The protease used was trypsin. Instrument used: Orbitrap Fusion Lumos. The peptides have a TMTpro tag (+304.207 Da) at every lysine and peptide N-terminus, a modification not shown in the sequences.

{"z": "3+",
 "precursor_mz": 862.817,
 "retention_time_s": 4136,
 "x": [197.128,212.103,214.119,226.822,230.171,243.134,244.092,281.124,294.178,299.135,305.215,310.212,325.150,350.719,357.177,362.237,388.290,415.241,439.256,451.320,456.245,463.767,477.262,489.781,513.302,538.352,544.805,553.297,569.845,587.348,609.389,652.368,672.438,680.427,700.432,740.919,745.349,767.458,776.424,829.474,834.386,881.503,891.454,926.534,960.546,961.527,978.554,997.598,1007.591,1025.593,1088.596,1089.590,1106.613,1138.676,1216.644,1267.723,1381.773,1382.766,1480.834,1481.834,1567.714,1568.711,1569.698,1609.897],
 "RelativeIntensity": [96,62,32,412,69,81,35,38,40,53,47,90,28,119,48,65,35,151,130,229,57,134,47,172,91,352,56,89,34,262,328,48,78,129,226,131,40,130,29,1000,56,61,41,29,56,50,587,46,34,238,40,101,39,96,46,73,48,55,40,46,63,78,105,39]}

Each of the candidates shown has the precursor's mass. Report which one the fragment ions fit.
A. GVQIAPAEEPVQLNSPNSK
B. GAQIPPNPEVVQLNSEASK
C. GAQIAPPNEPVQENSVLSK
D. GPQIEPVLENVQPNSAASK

Pick D, GPQIEPVLENVQPNSAASK.

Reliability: high
Marked peaks: int(PV) 197.128 | int(PN) 212.103 | int(NV) 214.119 | int(IE) 243.134 | int(EN) 244.092 | int(PNS-H2O) 281.124 | int(PNS) 299.135 | intact tag 305.215 | int(PVL) 310.212 | int(LEN) 357.177 | b1 362.237 | int(IEPV) 439.256 | y1 451.320 | int(VLEN) 456.245 | y7^2 489.781 | y2 538.352 | y8-H2O^2 544.805 | int(PVLEN) 553.297 | b3 587.348 | y3 609.389 | int(PVLENV) 652.368 | a4 672.438 | y4 680.427 | b4 700.432 | y5 767.458 | b5 829.474 | y6 881.503 | b6 926.534 | y7-H2O 960.546 | y7-NH3 961.527 | y7 978.554 | a7 997.598 | b7-H2O 1007.591 | b7 1025.593 | y8-H2O 1088.596 | y8-NH3 1089.590 | y8 1106.613 | b8 1138.676 | b9 1267.723 | b10 1381.773 | b10+i 1382.766 | b11 1480.834 | b11+i 1481.834